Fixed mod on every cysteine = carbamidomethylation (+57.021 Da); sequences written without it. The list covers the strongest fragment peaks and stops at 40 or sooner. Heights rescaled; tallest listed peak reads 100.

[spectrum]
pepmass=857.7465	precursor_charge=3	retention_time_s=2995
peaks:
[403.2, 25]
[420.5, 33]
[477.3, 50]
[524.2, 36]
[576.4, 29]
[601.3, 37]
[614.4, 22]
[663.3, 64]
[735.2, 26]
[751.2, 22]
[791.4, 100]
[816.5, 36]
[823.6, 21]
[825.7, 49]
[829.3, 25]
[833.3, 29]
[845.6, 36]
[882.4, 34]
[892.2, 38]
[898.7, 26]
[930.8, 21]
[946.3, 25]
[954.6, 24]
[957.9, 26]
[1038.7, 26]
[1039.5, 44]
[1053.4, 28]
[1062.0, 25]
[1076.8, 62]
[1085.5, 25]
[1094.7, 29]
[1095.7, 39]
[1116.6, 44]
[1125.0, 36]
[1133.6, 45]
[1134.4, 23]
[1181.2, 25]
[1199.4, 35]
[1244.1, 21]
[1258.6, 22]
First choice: LPEGTTPEKYLGAEYMQSVGNMR (confident, 99%)
Modifications: none
Calculated mass: 2570.2145 Da
Precursor error: +1.2 ppm
Matched intensity: 49%
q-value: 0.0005
Protein: Serotransferrin (Tf, Q921I1)
Location: 659-681
Order taken from the database: L1-P2, E3-E14, Y15-M16
Peaks accounted for: 403.2 y3-NH3; 420.5 y3; 477.3 y4; 576.4 y5; 663.3 y6; 735.2 b14-H2O²⁺; 791.4 y7; 816.5 b15-H2O²⁺; 825.7 b15²⁺ or b8; 946.3 b17-H2O²⁺; 1076.8 b20²⁺; 1085.5 y9; 1116.6 b10 or y20²⁺; 1133.6 b21²⁺; 1181.2 y21²⁺; 1199.4 b22²⁺

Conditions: The sample is from Mus musculus. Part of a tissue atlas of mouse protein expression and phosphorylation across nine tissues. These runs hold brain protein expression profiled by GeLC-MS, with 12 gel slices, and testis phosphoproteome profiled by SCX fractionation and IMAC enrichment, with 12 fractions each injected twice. Experimental condition: run type: fraction series; material: testis; extract: phosphopeptides, SCX-IMAC enrichment; fraction: 10. Cleavage enzyme: trypsin. Instrument: LTQ Orbitrap; fragmentation: CID. The fragment scans are low resolution (about ±0.5 m/z).